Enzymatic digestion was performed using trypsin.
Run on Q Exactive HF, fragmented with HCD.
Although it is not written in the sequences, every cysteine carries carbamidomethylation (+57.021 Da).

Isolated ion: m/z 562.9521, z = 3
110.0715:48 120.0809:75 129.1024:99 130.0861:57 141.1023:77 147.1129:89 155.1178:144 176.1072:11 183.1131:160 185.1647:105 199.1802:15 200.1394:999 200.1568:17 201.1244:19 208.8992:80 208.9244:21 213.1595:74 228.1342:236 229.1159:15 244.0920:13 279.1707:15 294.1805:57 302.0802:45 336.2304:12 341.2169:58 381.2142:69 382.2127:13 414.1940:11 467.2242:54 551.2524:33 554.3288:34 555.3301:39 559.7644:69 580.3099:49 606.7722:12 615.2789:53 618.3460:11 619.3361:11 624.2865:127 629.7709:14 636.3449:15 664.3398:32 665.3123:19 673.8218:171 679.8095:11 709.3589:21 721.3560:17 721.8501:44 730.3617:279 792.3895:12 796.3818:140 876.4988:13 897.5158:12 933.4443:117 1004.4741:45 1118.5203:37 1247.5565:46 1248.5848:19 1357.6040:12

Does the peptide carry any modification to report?
None.

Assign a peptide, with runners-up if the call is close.
NIIVENAHSEAQSFK (near certain, 99%)

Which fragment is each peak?
m/z 110.0715: imm. H
m/z 120.0809: imm. F
m/z 129.1024: y1-H2O
m/z 130.0861: y1-NH3
m/z 147.1129: y1
m/z 185.1647: internal IV-CO
m/z 200.1394: a2
m/z 201.1244: internal VE-CO
m/z 213.1595: internal IV
m/z 228.1342: b2
m/z 229.1159: internal VE
m/z 244.0920: internal EN
m/z 294.1805: y2
m/z 341.2169: b3
m/z 381.2142: y3
m/z 467.2242: y8 2+
m/z 551.2524: y10-NH3 2+
m/z 559.7644: y10 2+
m/z 580.3099: y5
m/z 615.2789: y11-H2O 2+
m/z 624.2865: y11 2+
m/z 665.3123: y12-NH3 2+
m/z 673.8218: y12 2+
m/z 709.3589: y6
m/z 721.3560: y13-H2O 2+
m/z 721.8501: y13-NH3 2+
m/z 730.3617: y13 2+
m/z 796.3818: y7
m/z 933.4443: y8
m/z 1004.4741: y9
m/z 1118.5203: y10
m/z 1247.5565: y11

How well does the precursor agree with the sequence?
The error is -1.7 ppm, given a calculated m/z of 562.9530.